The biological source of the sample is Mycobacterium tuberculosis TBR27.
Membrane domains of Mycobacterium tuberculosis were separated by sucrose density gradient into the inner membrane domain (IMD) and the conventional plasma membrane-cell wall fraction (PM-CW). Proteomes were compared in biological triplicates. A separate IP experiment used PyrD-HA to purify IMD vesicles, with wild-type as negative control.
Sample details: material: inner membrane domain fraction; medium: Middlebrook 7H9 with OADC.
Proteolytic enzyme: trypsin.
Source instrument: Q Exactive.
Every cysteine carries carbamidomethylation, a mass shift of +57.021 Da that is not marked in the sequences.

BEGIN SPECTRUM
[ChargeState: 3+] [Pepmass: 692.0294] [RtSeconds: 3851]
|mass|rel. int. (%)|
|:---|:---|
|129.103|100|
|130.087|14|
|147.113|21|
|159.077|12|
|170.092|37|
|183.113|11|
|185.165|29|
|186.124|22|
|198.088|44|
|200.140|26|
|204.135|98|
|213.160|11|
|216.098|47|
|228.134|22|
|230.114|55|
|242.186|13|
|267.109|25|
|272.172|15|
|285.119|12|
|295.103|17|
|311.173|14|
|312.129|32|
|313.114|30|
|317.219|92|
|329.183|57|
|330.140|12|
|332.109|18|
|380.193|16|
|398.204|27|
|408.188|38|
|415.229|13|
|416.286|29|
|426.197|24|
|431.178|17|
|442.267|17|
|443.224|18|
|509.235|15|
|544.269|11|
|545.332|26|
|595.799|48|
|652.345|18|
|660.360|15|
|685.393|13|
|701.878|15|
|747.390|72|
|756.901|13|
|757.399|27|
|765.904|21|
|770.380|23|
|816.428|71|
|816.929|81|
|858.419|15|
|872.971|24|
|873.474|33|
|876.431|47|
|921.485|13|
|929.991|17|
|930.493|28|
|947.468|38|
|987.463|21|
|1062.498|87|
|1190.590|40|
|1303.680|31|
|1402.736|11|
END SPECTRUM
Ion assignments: y1 +K 147.113; y2 +G 204.135; y3 +L 317.219; y4 +V 416.286; y5 +E 545.332; y6 +D 660.360; y7 +S 747.390; y8 +E 876.431; y9 +A 947.468; y10 +D 1062.498; y11 +K 1190.590; y11++ 595.799; y12 +L 1303.680; y12++ 652.345; y13 +V 1402.736; y13++ 701.878; y14++ +Q 765.904; y15++ +T 816.428; y16++ +L 872.971; y17++ +N 929.991; b3 +GGT 216.098; b4 +N 330.140; b5 +L 443.224; b6 +T 544.269; y1-H2O 129.103; y1-NH3 130.087; y2-H2O 186.124; y8-H2O 858.419; y14-H2O++ 756.901; y14-NH3++ 757.399; y17-NH3++ 921.485; b3-H2O 198.088; b4-H2O 312.129; b4-NH3 313.114; b5-NH3 426.197; a5 415.229; internal GT 159.077; internal VL-CO 185.165; internal NL-CO 200.140; internal VL 213.160; internal NL 228.134; internal TQ 230.114; internal LK 242.186; internal TNL-H2O 311.173; internal TNL 329.183; internal ESD 332.109; internal SDEV 431.178; internal LTQV 442.267; y15++ isotope 816.929; y16++ isotope 873.474; y17++ isotope 930.493
Candidate peptides:
- GGTNLTQVLKDAESDEVLGK (prob. 99%)
Modifications: none; Elemental formula: C87H148N24O34; Error: +3.6 ppm; Share of listed intensity explained: 86%; Species: Mycobacterium tuberculosis; Residues whose order the peaks leave open: G1-T3